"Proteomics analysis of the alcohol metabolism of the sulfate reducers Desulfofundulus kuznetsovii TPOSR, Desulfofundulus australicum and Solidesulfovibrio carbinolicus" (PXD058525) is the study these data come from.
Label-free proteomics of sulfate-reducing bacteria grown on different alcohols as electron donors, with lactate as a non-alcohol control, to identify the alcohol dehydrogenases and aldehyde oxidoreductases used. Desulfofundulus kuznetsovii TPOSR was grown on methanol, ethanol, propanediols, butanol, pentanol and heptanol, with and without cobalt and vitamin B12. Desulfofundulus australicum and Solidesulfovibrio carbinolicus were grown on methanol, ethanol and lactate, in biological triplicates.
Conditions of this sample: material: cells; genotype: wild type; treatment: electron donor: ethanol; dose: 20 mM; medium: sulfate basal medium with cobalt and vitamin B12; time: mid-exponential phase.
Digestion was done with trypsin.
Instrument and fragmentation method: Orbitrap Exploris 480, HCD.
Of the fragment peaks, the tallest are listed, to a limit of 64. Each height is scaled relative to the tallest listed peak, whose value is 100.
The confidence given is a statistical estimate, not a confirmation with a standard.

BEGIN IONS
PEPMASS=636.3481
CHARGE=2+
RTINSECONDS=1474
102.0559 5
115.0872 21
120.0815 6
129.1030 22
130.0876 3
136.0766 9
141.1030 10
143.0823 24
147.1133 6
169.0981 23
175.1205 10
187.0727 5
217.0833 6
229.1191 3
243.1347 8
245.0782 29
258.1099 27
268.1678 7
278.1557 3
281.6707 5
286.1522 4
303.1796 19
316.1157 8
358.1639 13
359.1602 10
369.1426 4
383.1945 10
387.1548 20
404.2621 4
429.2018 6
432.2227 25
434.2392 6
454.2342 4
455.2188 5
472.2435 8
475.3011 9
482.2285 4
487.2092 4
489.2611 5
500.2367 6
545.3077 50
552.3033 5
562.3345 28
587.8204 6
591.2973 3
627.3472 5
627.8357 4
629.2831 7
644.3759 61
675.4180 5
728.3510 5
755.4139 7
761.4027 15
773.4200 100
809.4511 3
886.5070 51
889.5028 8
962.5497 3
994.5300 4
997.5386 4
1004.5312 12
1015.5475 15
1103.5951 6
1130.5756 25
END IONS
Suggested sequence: PAVDKGIQNAMK, 0.99
Modified residues: none; Formula: C54H94N16O17S; Monoisotopic mass: 1270.6704 Da; Error: +8.9 ppm; Matched intensity: 19%; Cleavages seen: 9 of 11; Protein: Elongation factor G (fusA, A0A4P6HNU5); Protein positions: 539-550; Termini: one end was not made by the enzyme; Residues whose order the peaks leave open: G6-I7, N9-A10
Peak identities:
y(1)-H2O+ 129.1030
y(1)-NH3+ 130.0876
a(2)+ 141.1030
y(1)+ 147.1133
b(2)+ 169.0981
b(3)+ 268.1678
y(2)+ 278.1557
b(4)+ 383.1945
b(10)-NH3++ 489.2611
y(10)++ 552.3033
y(11)++ 587.8204
y(5)+ 591.2973
precursor-H2O++ 627.3472
precursor-NH3++ 627.8357
y(7)+ 761.4027
b(8)+ 809.4511
y(8)+ 889.5028
b(10)+ 994.5300
y(9)+ 1004.5312
y(10)+ 1103.5951